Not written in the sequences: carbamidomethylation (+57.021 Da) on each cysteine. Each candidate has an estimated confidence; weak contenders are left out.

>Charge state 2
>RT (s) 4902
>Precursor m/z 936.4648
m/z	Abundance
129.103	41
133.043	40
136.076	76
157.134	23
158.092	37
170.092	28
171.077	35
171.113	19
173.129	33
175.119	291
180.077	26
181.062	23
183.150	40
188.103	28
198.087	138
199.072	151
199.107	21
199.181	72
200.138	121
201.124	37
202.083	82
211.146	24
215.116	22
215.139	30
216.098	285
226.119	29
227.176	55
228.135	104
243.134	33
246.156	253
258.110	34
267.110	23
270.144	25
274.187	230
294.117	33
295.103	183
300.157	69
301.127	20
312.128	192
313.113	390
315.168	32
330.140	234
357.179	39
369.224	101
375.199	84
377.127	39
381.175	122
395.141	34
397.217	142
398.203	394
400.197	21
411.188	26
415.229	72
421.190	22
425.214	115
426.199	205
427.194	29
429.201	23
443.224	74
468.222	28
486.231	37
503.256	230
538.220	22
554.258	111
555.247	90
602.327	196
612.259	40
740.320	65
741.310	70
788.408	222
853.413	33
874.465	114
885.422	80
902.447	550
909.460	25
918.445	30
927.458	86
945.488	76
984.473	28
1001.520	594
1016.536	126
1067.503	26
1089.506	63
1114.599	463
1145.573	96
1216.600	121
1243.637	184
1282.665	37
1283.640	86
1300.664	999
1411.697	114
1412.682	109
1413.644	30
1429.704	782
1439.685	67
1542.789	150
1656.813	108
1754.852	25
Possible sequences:
#1 QSNIEGEIVNWVQEAR | 50%
#2 QSNIEGELVNWVQEAR | 50%
Neutral mass: 1870.915 Da
Fragment assignments under the best match: 158.092 (y1-17), 175.119 (y1), 188.103 (a2), 198.087 (b2-18), 199.072 (b2-17), 200.138 (internal NI-28), 202.083 (internal SN), 215.139 (internal IE-28), 216.098 (b2), 228.135 (internal NI), 243.134 (internal IE), 246.156 (y2), 258.110 (internal QE), 300.157 (internal IEG), 301.127 (internal NW), 312.128 (b3-18), 313.113 (b3-17), 315.168 (internal SNI), 330.140 (b3), 357.179 (internal NIE), 375.199 (y3), 400.197 (internal VNW), 415.229 (a4), 425.214 (b4-18), 426.199 (b4-17), 443.224 (b4), 486.231 (y4-17), 503.256 (y4), 554.258 (b5-18), 602.327 (y5), 612.259 (b6-17), 740.320 (b7-18), 741.310 (b7-17), 788.408 (y6), 885.422 (y7-17), 902.447 (y7), 927.458 (prec-18^2), 1001.520 (y8), 1067.503 (b10-17), 1114.599 (y9), 1243.637 (y10), 1283.640 (y11-17), 1300.664 (y11), 1411.697 (y12-18), 1412.682 (y12-17), 1429.704 (y12), 1542.789 (y13)

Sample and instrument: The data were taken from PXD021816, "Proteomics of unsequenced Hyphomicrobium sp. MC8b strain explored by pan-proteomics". Taxon: Hyphomicrobium sp. MC8b. The digesting enzyme was trypsin. Spectra were acquired on Q Exactive HF.